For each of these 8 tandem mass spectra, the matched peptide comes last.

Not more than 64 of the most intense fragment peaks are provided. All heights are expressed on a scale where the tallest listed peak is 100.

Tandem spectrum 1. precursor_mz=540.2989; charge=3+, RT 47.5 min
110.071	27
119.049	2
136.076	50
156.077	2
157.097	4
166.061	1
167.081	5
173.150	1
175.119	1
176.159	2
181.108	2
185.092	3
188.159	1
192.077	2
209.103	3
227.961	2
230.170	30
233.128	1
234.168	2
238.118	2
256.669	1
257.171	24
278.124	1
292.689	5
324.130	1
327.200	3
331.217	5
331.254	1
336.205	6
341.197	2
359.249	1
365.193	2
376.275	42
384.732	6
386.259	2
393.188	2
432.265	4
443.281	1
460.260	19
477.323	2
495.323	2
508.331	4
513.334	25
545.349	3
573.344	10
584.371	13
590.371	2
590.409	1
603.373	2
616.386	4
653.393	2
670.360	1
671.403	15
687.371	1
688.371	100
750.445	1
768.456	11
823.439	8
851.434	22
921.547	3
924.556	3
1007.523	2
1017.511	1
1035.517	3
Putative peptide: [TMT6plex]-TELDYPSAHK[TMT6plex], very high
PTMs: a TMT 6/10/11-plex tag on the N-terminus and a TMT 6/10/11-plex tag on K10
Fragment annotation: 376.28 is y1 +K[TMT6plex]; 513.33 is y2 +H; 257.17 is y2++; 584.37 is y3 +A; 292.69 is y3++; 671.40 is y4 +S; 336.21 is y4++; 768.46 is y5 +P; 384.73 is y5++; 331.22 is b1 +[TMT6plex]-T; 460.26 is b2 +E; 573.34 is b3 +L; 688.37 is b4 +D; 851.43 is b5 +Y; 1035.52 is b7 +PS; 359.25 is y1-NH3; 495.32 is y2-H2O; 653.39 is y4-H2O; 327.20 is y4-H2O++; 750.45 is y5-H2O; 670.36 is b4-H2O; 1017.51 is b7-H2O; 432.27 is a2; 545.35 is a3; 823.44 is a5; 1007.52 is a7; 157.10 is int PS-CO; 167.08 is int PS-H2O; 181.11 is int AH-CO; 185.09 is int PS; 209.10 is int AH; 393.19 is int PSAH; 110.07 is imm H; 136.08 is imm Y; 230.17 is cleaved tag

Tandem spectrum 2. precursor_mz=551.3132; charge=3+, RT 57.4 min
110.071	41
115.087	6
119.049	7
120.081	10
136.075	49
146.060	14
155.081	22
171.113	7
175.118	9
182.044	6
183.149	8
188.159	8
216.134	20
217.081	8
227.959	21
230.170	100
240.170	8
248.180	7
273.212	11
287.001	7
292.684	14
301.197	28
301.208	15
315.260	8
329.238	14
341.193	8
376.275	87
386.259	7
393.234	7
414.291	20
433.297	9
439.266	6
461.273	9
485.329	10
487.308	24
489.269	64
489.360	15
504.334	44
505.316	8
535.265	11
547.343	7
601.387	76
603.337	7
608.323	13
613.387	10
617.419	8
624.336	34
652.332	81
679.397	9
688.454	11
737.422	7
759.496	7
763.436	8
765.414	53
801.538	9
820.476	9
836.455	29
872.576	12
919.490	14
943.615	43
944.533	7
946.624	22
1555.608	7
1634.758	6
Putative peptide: [TMT6plex]-VC[Carbamidomethyl]YLATNPQK[TMT6plex], very high
PTMs: a TMT 6/10/11-plex tag on the N-terminus, carbamidomethylation on C2 and a TMT 6/10/11-plex tag on K10
Fragment annotation: 376.28 is y1 +K[TMT6plex]; 504.33 is y2 +Q; 601.39 is y3 +P; 301.20 is y3++; 329.24 is b1 +[TMT6plex]-V; 489.27 is b2 +C[Carbamidomethyl]; 652.33 is b3 +Y; 765.41 is b4 +L; 836.46 is b5 +A; 487.31 is y2-NH3; 292.68 is y3-NH3++; 919.49 is b6-H2O; 461.27 is a2; 624.34 is a3; 737.42 is a4; 136.08 is imm Y; 230.17 is cleaved tag

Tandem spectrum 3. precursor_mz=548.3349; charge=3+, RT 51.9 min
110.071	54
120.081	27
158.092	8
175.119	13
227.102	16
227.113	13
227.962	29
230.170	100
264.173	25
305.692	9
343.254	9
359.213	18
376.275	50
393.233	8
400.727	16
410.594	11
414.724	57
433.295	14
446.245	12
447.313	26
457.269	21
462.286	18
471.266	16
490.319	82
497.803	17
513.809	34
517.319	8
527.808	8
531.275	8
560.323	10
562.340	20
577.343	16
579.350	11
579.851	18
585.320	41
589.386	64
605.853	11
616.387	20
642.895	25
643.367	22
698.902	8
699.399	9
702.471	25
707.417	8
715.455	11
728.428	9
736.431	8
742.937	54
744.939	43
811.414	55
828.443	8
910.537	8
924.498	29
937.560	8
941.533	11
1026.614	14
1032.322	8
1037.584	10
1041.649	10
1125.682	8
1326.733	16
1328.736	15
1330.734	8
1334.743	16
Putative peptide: [TMT6plex]-ESRPEIIVGGK[TMT6plex], very high
PTMs: a TMT 6/10/11-plex tag on the N-terminus and a TMT 6/10/11-plex tag on K11
Fragment annotation: 376.28 is y1 +K[TMT6plex]; 433.30 is y2 +G; 490.32 is y3 +G; 589.39 is y4 +V; 702.47 is y5 +I; 1041.65 is y8 +PEI; 642.90 is y10++ +SR; 359.21 is b1 +[TMT6plex]-E; 446.25 is b2 +S; 699.40 is b4 +RP; 828.44 is b5 +E; 414.72 is b5++; 941.53 is b6 +I; 471.27 is b6++; 527.81 is b7++ +I; 577.34 is b8++ +V; 605.85 is b9++ +G; 585.32 is b3-NH3; 811.41 is b5-NH3; 924.50 is b6-NH3; 1037.58 is b7-NH3; 227.10 is int PE; 230.17 is cleaved tag

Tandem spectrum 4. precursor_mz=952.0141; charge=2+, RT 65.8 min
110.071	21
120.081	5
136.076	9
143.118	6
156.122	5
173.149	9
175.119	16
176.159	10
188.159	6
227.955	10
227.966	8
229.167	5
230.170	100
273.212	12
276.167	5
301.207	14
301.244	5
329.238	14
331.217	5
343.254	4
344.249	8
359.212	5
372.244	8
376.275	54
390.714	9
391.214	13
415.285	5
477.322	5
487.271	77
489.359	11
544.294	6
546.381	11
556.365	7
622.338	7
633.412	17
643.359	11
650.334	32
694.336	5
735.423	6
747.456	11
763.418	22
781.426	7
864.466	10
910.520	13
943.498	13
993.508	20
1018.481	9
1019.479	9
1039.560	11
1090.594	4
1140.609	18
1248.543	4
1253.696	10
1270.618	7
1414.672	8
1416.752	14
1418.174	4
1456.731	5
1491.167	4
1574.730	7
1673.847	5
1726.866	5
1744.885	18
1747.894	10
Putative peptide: [TMT6plex]-AADYLTEYNSGIK[TMT6plex], very high
PTMs: a TMT 6/10/11-plex tag on the N-terminus and a TMT 6/10/11-plex tag on K13
Fragment annotation: 376.28 is y1 +K[TMT6plex]; 489.36 is y2 +I; 546.38 is y3 +G; 633.41 is y4 +S; 747.46 is y5 +N; 910.52 is y6 +Y; 1039.56 is y7 +E; 1140.61 is y8 +T; 1253.70 is y9 +L; 1416.75 is y10 +Y; 301.21 is b1 +[TMT6plex]-A; 372.24 is b2 +A; 487.27 is b3 +D; 650.33 is b4 +Y; 763.42 is b5 +L; 864.47 is b6 +T; 993.51 is b7 +E; 1270.62 is b9 +YN; 1414.67 is b11 +SG; 273.21 is a1; 344.25 is a2; 622.34 is a4; 735.42 is a5; 943.50 is prec-NH3++; 136.08 is imm Y; 230.17 is cleaved tag

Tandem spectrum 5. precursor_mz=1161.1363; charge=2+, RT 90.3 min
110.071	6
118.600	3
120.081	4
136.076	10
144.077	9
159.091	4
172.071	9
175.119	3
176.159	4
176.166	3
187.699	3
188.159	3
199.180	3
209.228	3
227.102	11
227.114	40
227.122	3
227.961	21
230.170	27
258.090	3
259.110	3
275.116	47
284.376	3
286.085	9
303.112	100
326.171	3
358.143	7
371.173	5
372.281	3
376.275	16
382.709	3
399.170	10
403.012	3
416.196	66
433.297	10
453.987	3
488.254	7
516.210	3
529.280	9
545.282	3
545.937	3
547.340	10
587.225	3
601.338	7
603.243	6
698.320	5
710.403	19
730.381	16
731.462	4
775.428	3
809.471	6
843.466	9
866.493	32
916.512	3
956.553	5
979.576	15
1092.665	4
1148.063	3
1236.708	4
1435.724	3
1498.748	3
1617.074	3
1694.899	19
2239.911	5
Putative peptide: [TMT6plex]-EEIELLYDNEIQNLK[TMT6plex], high
PTMs: a TMT 6/10/11-plex tag on the N-terminus and a TMT 6/10/11-plex tag on K15
Fragment annotation: 376.28 is y1 +K[TMT6plex]; 731.46 is y4 +QNL; 488.25 is b2 +[TMT6plex]-EE; 601.34 is b3 +I; 730.38 is b4 +E; 843.47 is b5 +L; 956.55 is b6 +L; 136.08 is imm Y; 230.17 is cleaved tag

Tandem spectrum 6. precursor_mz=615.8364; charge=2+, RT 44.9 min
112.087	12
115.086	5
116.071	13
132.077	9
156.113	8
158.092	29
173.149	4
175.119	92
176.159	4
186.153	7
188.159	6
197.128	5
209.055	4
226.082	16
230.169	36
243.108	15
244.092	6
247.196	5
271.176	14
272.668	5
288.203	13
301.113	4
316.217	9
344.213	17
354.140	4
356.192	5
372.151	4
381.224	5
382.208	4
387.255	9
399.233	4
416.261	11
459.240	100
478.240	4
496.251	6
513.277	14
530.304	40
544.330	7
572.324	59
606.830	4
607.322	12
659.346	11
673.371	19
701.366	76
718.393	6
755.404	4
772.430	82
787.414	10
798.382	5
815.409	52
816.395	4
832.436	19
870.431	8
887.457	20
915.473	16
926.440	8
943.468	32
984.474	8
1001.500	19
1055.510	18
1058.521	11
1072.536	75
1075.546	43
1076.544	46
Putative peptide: [TMT6plex]-NDLENQLR, very high
PTMs: a TMT 6/10/11-plex tag on the N-terminus
Fragment annotation: 175.12 is y1 +R; 288.20 is y2 +L; 416.26 is y3 +Q; 530.30 is y4 +N; 659.35 is y5 +E; 772.43 is y6 +L; 887.46 is y7 +D; 344.21 is b1 +[TMT6plex]-N; 459.24 is b2 +D; 572.32 is b3 +L; 701.37 is b4 +E; 815.41 is b5 +N; 943.47 is b6 +Q; 158.09 is y1-NH3; 271.18 is y2-NH3; 399.23 is y3-NH3; 513.28 is y4-NH3; 755.40 is y6-NH3; 870.43 is y7-NH3; 798.38 is b5-NH3; 926.44 is b6-NH3; 316.22 is a1; 544.33 is a3; 673.37 is a4; 787.41 is a5; 915.47 is a6; 606.83 is prec-H2O++; 607.32 is prec-NH3++; 226.08 is int EN-H2O; 243.11 is int NQ; 244.09 is int EN; 354.14 is int ENQ-H2O; 356.19 is int NQL; 372.15 is int ENQ; 112.09 is imm R-NH3; 230.17 is cleaved tag

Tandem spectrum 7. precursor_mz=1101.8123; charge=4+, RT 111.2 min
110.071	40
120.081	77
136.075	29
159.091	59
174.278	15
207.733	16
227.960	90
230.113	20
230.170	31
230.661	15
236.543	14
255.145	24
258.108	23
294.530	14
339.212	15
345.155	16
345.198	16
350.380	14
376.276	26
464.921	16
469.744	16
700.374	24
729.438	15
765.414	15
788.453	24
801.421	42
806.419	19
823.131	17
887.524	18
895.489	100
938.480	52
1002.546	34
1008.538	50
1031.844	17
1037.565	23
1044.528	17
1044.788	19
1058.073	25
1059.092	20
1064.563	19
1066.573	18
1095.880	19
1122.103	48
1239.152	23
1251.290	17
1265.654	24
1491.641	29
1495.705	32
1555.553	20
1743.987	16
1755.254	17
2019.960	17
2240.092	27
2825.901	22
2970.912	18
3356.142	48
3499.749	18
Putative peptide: [TMT6plex]-VTC[Carbamidomethyl]VVVDISK[TMT6plex]DDPEVQFSWFVDDVEVHTAQTQPR, high
PTMs: a TMT 6/10/11-plex tag on the N-terminus, carbamidomethylation on C3 and a TMT 6/10/11-plex tag on K10
Fragment annotation: 700.37 is y6; 801.42 is y7 +T; 938.48 is y8 +H; 469.74 is y8++; 1265.65 is y11 +VEV; 1495.71 is y13 +DD; 788.45 is b5; 887.52 is b6 +V; 1002.55 is b7 +D; 895.49 is b12++; 1008.54 is b14++ +PE; 1058.07 is b15++ +V; 1122.10 is b16++ +Q; 1239.15 is b18++ +FS; 255.15 is y2-NH3; 230.11 is int QT; 110.07 is imm H; 120.08 is imm F; 159.09 is imm W; 230.17 is cleaved tag

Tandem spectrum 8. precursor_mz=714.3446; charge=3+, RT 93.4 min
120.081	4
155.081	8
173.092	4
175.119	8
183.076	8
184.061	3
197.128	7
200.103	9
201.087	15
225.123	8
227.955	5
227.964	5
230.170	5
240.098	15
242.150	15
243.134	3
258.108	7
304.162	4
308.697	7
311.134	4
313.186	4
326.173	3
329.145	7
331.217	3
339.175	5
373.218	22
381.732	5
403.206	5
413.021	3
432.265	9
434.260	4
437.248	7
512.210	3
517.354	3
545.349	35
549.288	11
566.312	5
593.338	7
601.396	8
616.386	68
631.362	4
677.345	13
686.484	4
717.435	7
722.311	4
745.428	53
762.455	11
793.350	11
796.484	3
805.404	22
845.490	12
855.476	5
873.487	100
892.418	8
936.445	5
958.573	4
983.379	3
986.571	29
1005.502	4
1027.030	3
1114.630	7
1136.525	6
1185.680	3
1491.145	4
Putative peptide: [TMT6plex]-GFDQQMAELVAASMEER, very high
PTMs: a TMT 6/10/11-plex tag on the N-terminus
Fragment annotation: 175.12 is y1 +R; 304.16 is y2 +E; 722.31 is y6; 793.35 is y7 +A; 892.42 is y8 +V; 1005.50 is y9 +L; 434.26 is b2 +[TMT6plex]-GF; 549.29 is b3 +D; 677.35 is b4 +Q; 805.40 is b5 +Q; 936.45 is b6 +M; 1136.53 is b8 +AE; 120.08 is imm F; 230.17 is cleaved tag

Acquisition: Organism: Drosophila melanogaster. 18-24 h embryos lysed in NP40 buffer; anti-HA magnetic bead IP; methanol/chloroform precipitation, trypsin digestion, TMT10plex labelling, pooled; MudPIT (C18/SCX) nanoLC-MS/MS with data-dependent HCD on Orbitrap. Sample conditions: material: embryos; time: 18-24 h after egg laying; extract: anti-HA immunoprecipitation; mixed conditions: BRWD3-HA IP and Oregon-R control IP, 3 replicates each. Enzyme used for proteolysis: trypsin. Fragmentation was carried out by HCD, with Orbitrap Fusion as the instrument.